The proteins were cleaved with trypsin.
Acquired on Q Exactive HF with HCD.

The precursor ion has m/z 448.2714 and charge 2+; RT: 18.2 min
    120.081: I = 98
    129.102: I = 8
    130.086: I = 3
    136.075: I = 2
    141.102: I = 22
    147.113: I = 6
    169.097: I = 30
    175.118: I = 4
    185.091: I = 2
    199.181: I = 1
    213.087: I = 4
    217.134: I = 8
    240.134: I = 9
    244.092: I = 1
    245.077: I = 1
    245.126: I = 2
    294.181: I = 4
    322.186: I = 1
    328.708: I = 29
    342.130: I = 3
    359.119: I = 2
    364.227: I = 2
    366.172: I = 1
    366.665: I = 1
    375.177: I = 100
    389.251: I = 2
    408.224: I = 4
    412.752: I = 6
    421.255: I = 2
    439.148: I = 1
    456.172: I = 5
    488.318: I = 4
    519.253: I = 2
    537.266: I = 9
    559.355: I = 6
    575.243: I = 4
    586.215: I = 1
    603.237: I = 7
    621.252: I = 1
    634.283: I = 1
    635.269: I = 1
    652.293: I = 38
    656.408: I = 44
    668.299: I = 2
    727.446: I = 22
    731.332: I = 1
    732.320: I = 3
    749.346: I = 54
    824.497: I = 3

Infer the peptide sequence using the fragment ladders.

Precursor neutral mass is 894.528 Da (m/z 448.2714, charge state 2+).

y series, reading in from the C-terminus, initial value water plus a proton (19.018):
y1 175.118: +156.100 = R
y3 389.251: +214.133 = possibly L/I + T
y4 488.318: +99.067 = V
y5 559.355: +71.037 = A
y6 656.408: +97.053 = P
y7 727.446: +71.038 = A
y8 824.497: +97.051 = P
Subtracting the last y ion from MH+: 71.04 = A

The b series goes from the N-terminus, and its starting value is a proton (1.007):
b2 169.097: +168.090 = possibly A + P
b3 240.134: +71.037 = A
b5 408.224: +168.090 = possibly A + P

Result: APAPAV<214.133>R, incomplete where a mass is shown.

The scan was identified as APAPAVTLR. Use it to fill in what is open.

TL accounts for the 214.133 gap (calc. 214.132).
Calculated mass 894.529 Da; observed 894.528 Da.

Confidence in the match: confident, 99%
Peak labels:
| m/z | ion |
|---|---|
| 175.118 | y(1) |
| 389.251 | y(3) |
| 488.318 | y(4) |
| 559.355 | y(5) |
| 656.408 | y(6) |
| 328.708 | y(6)++ |
| 727.446 | y(7) |
| 364.227 | y(7)++ |
| 824.497 | y(8) |
| 412.752 | y(8)++ |
| 169.097 | b(2) |
| 240.134 | b(3) |
| 408.224 | b(5) |
| 141.102 | a(2) |